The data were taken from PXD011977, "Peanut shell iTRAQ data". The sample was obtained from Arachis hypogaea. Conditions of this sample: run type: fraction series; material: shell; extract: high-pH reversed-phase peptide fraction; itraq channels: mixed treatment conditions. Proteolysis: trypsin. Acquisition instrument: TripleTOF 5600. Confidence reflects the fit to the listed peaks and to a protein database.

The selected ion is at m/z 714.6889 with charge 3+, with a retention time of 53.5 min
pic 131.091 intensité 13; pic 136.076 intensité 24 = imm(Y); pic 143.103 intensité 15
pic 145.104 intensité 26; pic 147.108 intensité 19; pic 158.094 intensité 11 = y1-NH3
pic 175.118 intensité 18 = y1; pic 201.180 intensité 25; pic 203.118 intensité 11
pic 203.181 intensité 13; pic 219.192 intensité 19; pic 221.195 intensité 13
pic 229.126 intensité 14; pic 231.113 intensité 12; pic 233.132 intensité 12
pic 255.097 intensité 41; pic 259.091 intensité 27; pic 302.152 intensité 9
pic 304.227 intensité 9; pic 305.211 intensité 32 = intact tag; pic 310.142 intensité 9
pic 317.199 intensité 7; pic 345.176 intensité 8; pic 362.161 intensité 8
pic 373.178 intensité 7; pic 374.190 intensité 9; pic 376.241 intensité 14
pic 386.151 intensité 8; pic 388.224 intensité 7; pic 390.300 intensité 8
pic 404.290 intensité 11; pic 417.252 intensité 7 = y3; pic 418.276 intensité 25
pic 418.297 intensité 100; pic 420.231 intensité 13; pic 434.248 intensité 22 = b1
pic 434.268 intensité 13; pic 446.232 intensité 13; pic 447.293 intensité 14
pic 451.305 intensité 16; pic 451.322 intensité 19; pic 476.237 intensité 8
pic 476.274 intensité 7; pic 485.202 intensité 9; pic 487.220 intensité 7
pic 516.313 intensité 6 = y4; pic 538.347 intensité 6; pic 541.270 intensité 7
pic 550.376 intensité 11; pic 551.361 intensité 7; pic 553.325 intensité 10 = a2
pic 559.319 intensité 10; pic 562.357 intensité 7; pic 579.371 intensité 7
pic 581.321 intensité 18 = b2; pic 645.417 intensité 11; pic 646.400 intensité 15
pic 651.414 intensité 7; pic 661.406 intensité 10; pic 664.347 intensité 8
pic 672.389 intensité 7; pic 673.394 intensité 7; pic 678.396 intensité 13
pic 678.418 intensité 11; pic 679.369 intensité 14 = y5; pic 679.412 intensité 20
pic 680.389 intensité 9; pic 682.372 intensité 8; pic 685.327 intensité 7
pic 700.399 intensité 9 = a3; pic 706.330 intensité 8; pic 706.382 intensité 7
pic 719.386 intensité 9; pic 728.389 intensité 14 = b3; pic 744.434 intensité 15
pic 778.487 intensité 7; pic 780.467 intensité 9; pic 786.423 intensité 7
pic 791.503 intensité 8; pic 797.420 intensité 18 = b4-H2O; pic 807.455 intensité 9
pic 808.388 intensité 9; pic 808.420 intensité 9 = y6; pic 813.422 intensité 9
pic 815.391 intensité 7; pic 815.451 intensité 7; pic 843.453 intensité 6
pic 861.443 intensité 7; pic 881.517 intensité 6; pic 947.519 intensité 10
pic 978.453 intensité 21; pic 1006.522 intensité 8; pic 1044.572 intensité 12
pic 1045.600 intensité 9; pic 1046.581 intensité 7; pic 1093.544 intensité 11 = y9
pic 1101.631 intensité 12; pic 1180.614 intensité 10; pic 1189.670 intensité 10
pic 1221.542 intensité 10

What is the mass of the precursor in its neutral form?
2141.045 Da [(m/z − 1.00728) × 3].

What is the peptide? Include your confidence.
(+304.21)-EFFSFSGDIEYVELR
Confidence: almost certain, 99%